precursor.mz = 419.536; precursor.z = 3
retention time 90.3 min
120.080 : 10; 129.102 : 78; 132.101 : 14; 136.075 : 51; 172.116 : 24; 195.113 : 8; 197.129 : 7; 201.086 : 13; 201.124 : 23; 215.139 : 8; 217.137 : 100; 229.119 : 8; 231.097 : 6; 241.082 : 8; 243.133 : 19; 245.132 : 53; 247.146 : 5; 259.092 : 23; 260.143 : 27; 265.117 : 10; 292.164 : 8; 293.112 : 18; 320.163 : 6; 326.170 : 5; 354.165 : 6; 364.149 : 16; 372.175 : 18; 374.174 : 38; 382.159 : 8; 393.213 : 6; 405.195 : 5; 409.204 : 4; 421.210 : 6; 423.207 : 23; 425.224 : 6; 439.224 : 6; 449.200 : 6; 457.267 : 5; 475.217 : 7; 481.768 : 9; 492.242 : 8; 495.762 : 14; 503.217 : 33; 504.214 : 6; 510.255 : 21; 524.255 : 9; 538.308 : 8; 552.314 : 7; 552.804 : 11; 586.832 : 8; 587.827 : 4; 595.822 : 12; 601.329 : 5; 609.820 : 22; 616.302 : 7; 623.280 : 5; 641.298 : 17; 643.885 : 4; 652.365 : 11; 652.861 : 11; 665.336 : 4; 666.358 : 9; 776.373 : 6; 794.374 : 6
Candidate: MLEEIMKYEA
Probability: 99%
Elemental formula: C55H89N11O18S2 | Monoisotopic mass: 1255.5828 Da | Bonds covered: 6 of 9 | Organism: Homo sapiens | Measured neutral mass: 1255.586 Da
Fragment matches:
- a2, 217.137
- b2, 245.132
- Imm-Y, 136.075
- b3, 374.174
- b4, 503.217
- internal MKY, 423.207
- y4, 510.255
- internal LEE, 372.175
- y5, 641.298
- y3-H2O, 364.149
- y2-H2O, 201.086
- y3, 382.159
- y4-H2O, 492.242
- b5, 616.302
- internal LEE-H2O, 354.165
- internal KYE, 421.210
- y5-H2O, 623.280

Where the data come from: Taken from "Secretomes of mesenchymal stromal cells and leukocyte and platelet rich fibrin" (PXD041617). Derived from Homo sapiens. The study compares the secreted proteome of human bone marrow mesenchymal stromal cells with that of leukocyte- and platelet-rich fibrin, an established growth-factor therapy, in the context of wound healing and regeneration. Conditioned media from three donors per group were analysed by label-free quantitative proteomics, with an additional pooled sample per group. Conditioned media (48 h supplement-free culture or L-PRF), 3 kDa ultrafiltration, BCA assay, 10 µg protein trypsin digested; 0.5 µg peptides on Ultimate 3000 nano-LC with Orbitrap Exploris 480, label-free quantitation. Recorded for this sample: material: L-PRF conditioned medium; extract: conditioned medium, 3 kDa ultrafiltration. Digested with trypsin. Ions fragmented via HCD.